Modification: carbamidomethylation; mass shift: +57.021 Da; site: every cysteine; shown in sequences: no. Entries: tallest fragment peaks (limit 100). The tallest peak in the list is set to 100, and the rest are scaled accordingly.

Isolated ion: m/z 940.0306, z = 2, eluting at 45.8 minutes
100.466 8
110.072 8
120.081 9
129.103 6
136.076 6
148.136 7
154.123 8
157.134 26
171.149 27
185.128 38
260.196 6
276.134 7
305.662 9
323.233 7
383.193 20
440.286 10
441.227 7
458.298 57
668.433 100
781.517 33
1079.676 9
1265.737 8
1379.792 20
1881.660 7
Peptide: ALESVNGENAIIPLPTIK
Reliability: fairly confident, 90%
Lower-ranked matches: none
Precursor mass error: +0.2 ppm
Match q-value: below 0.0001
Species: Mus musculus
Neutral mass: 1878.047 Da
Annotated peaks:
| m/z | ion |
|---|---|
| 129.103 | y1-H2O |
| 157.134 | a2 |
| 185.128 | b2 |
| 260.196 | y2 |
| 383.193 | b4-H2O |
| 440.286 | y4-H2O |
| 458.298 | y4 |
| 668.433 | y6 |
| 781.517 | y7 |
| 1079.676 | y10 |
| 1265.737 | y12 |
| 1379.792 | y13 |

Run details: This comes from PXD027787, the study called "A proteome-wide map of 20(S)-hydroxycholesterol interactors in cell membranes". Origin (species): Mus musculus. Sample conditions: strain: NIH3T3; material: cell lysate; extract: biotinylated 20(S)-hydroxycholesterol probe pulldown. For digestion, trypsin was used. Tandem mass spectra were obtained by HCD.